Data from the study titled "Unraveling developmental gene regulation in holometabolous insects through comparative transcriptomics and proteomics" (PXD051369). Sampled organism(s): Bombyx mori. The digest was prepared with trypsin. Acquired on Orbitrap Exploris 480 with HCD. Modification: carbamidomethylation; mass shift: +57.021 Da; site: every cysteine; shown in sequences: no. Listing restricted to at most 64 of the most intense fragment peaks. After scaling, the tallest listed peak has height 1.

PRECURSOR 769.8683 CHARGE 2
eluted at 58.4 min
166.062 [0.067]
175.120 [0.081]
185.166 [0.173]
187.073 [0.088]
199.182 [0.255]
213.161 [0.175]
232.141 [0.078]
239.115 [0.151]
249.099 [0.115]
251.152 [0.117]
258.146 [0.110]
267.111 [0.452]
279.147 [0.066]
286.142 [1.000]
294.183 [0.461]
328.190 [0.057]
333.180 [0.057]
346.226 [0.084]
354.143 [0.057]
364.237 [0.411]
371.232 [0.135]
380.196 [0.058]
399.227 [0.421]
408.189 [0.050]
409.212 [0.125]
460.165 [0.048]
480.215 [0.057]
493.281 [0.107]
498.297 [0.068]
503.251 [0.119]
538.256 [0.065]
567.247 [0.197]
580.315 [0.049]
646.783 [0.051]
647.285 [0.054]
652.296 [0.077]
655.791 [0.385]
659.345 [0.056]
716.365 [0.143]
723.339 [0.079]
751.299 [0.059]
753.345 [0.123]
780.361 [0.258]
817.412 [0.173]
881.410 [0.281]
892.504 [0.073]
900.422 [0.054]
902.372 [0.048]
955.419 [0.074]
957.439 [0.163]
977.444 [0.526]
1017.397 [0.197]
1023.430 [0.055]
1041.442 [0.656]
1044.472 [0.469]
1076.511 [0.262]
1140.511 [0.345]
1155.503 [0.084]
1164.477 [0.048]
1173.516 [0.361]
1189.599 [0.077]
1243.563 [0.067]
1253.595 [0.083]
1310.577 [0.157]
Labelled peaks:
333.180 y3 +GEK
480.215 y4 +M[Oxidation]
567.247 y5 +S
723.339 y7 +GV
780.361 y8 +G
881.410 y9 +T
1041.442 y10 +C
1140.511 y11 +V
1253.595 y12 +L
187.073 b2 +AD
286.142 b3 +V
399.227 b4 +L
498.297 b5 +V
503.251 y5-CH4SO
659.345 y7-CH4SO
716.365 y8-CH4SO
817.412 y9-CH4SO
977.444 y10-CH4SO
1023.430 y10-H2O
1076.511 y11-CH4SO
1189.599 y12-CH4SO
258.146 a3
371.232 a4
328.190 internal-DVL
Peptide candidates: {"ADVLVCTGGVSM[Oxidation]GEK": "confident"}
Modifications: oxidation on M12; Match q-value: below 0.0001; Protein match: Gephyrin (BmGphn, A0A2Z6BY24); Protein's organism: Bombyx mori; Observed mass: 1537.722 Da; Order not fixed by the main ion series: A1-D2, G9-V10, G13-K15
Probable second peptide in the scan: IIHESGFTNEDFK (2+), giving y2 294.183, b3 364.237, y3 409.212, b4 493.281, y4 538.256, b5 580.315, y5 652.296, y6 753.345, y7 900.422, y8 957.439, y9 1044.472, y10 1173.516, b11 1243.563, y11 1310.577